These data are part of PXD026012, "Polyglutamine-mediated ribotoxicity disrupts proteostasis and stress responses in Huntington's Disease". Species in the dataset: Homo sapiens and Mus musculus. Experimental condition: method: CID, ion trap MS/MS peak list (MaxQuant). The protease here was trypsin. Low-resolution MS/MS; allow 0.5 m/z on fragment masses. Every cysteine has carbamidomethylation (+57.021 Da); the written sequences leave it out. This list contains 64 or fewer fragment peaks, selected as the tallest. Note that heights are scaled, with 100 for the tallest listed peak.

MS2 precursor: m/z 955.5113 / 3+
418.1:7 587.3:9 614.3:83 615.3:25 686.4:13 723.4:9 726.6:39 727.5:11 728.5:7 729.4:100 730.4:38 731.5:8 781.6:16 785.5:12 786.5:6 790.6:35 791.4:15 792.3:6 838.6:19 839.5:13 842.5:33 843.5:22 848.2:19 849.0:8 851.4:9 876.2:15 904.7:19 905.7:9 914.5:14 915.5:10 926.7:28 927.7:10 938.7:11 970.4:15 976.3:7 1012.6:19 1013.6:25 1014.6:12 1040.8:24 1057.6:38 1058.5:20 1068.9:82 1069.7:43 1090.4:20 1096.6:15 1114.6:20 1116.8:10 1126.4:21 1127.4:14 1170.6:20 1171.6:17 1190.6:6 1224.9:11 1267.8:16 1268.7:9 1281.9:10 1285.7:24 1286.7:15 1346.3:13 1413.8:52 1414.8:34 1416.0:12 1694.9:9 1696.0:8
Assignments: y3 at 418.1 | b6 at 587.3 | y5 at 614.3 | y5 M+1 at 615.3 | b7 at 686.4 | y13++ at 726.6 | y6 at 729.4 | y6 M+1 at 730.4 | y14-H2O++ at 781.6 | b8 at 785.5 | b8 M+1 at 786.5 | y14++ at 790.6 | y7 at 842.5 | y7 M+1 at 843.5 | b16++ at 848.2 | y15++ at 876.2 | b17++ at 904.7 | b9 at 914.5 | b9 M+1 at 915.5 | y16++ at 926.7 | y8 at 970.4 | y17++ at 976.3 | b10 at 1013.6 | b10 M+1 at 1014.6 | y18++ at 1040.8 | y9 at 1057.6 | y9 M+1 at 1058.5 | b20++ at 1068.9 | y19++ at 1090.4 | b11-H2O at 1096.6 | b11 at 1114.6 | b21++ at 1126.4 | y10 at 1170.6 | y10 M+1 at 1171.6 | b12 at 1285.7 | b12 M+1 at 1286.7 | b13 at 1413.8 | b13 M+1 at 1414.8 | b16 at 1694.9 | b16 M+1 at 1696.0
Assignment: AAMEALVVEVTK[+43.0058]QPAIISQLDPVNER [90%]
Mass error: +0.3 ppm; Protein: ATP-dependent RNA helicase A (DHX9, Q08211); Position in protein: 1105-1130; Species: Homo sapiens; Observed mass: 2863.512 Da; Residues whose order the peaks leave open: A1-L6, P14-I16, P22-V23, N24-R26